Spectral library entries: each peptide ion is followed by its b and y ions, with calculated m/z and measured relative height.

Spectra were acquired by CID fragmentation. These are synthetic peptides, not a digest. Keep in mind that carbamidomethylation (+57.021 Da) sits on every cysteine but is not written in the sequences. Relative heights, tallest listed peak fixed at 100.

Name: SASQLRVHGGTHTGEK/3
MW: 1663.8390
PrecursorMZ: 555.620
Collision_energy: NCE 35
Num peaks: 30
159.076 1 b2
246.108 1 b3
333.177 2 y3
365.180 1 y7²⁺
393.691 3 y8²⁺
434.225 4 y4
440.243 13 b8²⁺
462.220 9 y9²⁺
468.754 5 b9²⁺
487.251 1 b5
497.265 21 b10²⁺
511.754 5 y10²⁺
547.789 4 b11²⁺
571.283 2 y5
589.805 15 y11²⁺
616.318 7 b12²⁺
643.352 3 b6
646.347 23 y12²⁺
666.842 2 b13²⁺
672.331 4 y6
695.353 6 b14²⁺
710.376 22 y13²⁺
729.353 10 y7
742.421 9 b7
753.892 100 y14²⁺
759.874 33 b15²⁺
786.374 24 y8
789.411 4 y15²⁺
879.480 4 b8
923.433 2 y9

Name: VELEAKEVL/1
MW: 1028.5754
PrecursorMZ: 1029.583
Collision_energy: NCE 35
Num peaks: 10
342.202 2 b3
471.245 4 b4
488.308 5 y4
542.282 10 b5
559.345 7 y5
670.377 23 b6
688.388 3 y6
799.420 47 b7
801.472 7 y7
898.488 100 b8

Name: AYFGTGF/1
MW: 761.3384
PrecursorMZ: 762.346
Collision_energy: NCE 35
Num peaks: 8
223.108 4 y2
324.155 7 y3
381.177 12 y4
382.176 10 b3
439.198 6 b4
528.245 100 y5
540.245 42 b5
597.267 40 b6

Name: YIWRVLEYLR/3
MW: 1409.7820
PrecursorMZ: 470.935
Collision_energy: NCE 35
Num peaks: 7
277.155 8 b2
416.247 4 b6²⁺
451.266 4 y3
567.825 100 y8²⁺
580.309 6 y4
624.367 6 y9²⁺
718.404 1 b5

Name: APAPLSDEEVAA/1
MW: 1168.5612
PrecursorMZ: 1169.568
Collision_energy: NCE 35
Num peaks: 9
450.271 2 b5
652.330 8 b7
781.373 6 b8
910.415 25 b9
930.441 34 y9
1001.479 9 y10
1009.484 100 b10
1080.521 76 b11
1098.531 11 y11

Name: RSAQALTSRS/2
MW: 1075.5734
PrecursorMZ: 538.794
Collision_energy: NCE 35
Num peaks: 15
315.178 3 b3
364.706 6 b7²⁺
443.236 11 b4
450.231 9 y4
460.743 6 y9²⁺
486.273 100 b9²⁺
514.273 23 b5
563.315 6 y5
627.357 43 b6
634.352 9 y6
728.405 26 b7
762.410 6 y7
815.437 14 b8
833.448 17 y8
920.480 29 y9

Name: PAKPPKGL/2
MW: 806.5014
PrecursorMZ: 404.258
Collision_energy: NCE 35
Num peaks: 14
169.097 14 b2
189.123 3 y2
297.192 13 b3
310.200 58 b6²⁺
317.218 2 y3
320.213 13 y6²⁺
338.711 10 b7²⁺
355.732 4 y7²⁺
394.245 2 b4
414.271 4 y4
511.324 100 y5
619.393 4 b6
639.419 36 y6
710.456 17 y7

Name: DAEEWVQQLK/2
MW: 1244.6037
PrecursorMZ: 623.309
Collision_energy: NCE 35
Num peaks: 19
187.071 6 b2
260.197 17 y2
316.114 21 b3
388.255 43 y3
401.235 4 y6²⁺
445.157 43 b4
465.756 4 y7²⁺
516.314 100 y4
530.277 36 y8²⁺
565.796 11 y9²⁺
615.382 94 y5
631.236 19 b5
730.304 89 b6
801.462 83 y6
858.363 32 b7
930.504 45 y7
986.421 32 b8
1059.547 11 y8
1099.505 68 b9

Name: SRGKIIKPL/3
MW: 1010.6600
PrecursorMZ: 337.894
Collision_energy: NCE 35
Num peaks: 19
132.102 3 y1
215.132 12 b4²⁺
229.155 47 y2
235.670 8 y4²⁺
244.140 12 b2
271.674 72 b5²⁺
292.213 77 y5²⁺
301.162 5 b3
328.216 25 b6²⁺
356.260 1 y6²⁺
357.250 31 y3
384.771 4 y7²⁺
392.264 44 b7²⁺
429.257 100 b4
440.790 31 b8²⁺
470.334 59 y4
542.341 5 b5
583.418 10 y5
655.425 6 b6

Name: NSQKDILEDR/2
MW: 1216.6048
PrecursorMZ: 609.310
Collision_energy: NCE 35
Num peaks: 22
175.119 19 y1
202.082 4 b2
290.146 37 y2
330.141 16 b3
400.219 2 b7²⁺
419.188 28 y3
444.743 14 y7²⁺
458.236 9 b4
464.740 5 b8²⁺
508.772 61 y8²⁺
522.254 5 b9²⁺
532.273 46 y4
552.288 51 y9²⁺
573.263 40 b5
645.357 53 y5
686.347 18 b6
760.384 100 y6
799.431 5 b7
888.479 56 y7
928.473 26 b8
1016.537 12 y8
1043.500 32 b9

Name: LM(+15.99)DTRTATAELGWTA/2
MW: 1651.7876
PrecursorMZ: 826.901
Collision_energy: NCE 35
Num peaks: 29
376.154 3 b3
377.182 3 y3
434.203 2 y4
547.287 13 y5
553.761 5 b10²⁺
610.303 7 b11²⁺
633.302 6 b5
638.814 11 b12²⁺
639.328 6 y12²⁺
676.330 16 y6
696.841 4 y13²⁺
731.853 100 b13²⁺
734.350 6 b6
747.367 9 y7
770.359 2 y14²⁺
782.377 80 b14²⁺
805.387 14 b7
848.415 4 y8
906.435 16 b8
919.452 2 y9
977.472 41 b9
1020.500 2 y10
1106.515 41 b10
1176.601 1 y11
1219.599 45 b11
1276.620 29 b12
1277.648 16 y12
1392.675 4 y13
1462.699 8 b13

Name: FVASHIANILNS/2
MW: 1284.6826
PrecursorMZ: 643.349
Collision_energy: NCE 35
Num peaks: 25
220.093 17 y2
247.144 4 b2
318.181 2 b3
333.177 26 y3
420.722 7 b8²⁺
441.246 3 y8²⁺
446.261 9 y4
477.264 16 b9²⁺
484.762 5 y9²⁺
520.280 31 y10²⁺
533.806 17 b10²⁺
542.272 12 b5
560.304 15 y5
569.814 8 y11²⁺
590.827 79 b11²⁺
631.341 4 y6
655.356 6 b6
726.393 22 b7
744.425 2 y7
840.436 26 b8
881.484 2 y8
953.520 99 b9
968.516 4 y9
1039.553 12 y10
1066.604 100 b10